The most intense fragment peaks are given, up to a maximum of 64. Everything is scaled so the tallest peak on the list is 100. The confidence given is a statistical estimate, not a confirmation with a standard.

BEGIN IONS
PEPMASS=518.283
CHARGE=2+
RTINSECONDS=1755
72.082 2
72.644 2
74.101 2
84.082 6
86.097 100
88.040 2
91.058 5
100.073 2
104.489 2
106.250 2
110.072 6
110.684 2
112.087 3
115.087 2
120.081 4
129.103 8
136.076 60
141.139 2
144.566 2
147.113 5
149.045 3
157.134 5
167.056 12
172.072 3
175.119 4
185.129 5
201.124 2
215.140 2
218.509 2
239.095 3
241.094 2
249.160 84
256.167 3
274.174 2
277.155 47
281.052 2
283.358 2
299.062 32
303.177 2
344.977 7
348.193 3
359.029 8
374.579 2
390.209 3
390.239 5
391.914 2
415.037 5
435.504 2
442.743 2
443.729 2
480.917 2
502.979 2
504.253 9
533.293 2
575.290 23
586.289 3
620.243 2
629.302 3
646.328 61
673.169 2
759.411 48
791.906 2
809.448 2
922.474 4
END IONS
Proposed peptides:
1) IYIAANSGAR (firm)
PTMs: none; Elemental formula: C45H74N14O14; Monoisotopic mass: 1034.5509 Da; Intensity explained: 73%; Bond coverage: 8 of 9; Neutral mass: 1034.551 Da
Labelled peaks: {"immonium L/I": 86.097, "immonium R-17": 112.087, "immonium Y": 136.076, "internal-IA-28": 157.134, "y1": 175.119, "internal-IA": 185.129, "a2": 249.160, "internal-IAA": 256.167, "b2": 277.155, "y3": 303.177, "internal-YIA": 348.193, "y4": 390.209, "b3": 390.239, "y5": 504.253, "y6": 575.290, "y7-17": 629.302, "y7": 646.328, "y8": 759.411, "y9": 922.474}

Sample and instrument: The sample was prepared from Dicentrarchus labrax. The sample: material: liver; time: 85 days of feeding. Proteolysis was carried out with trypsin. Source instrument: Q Exactive.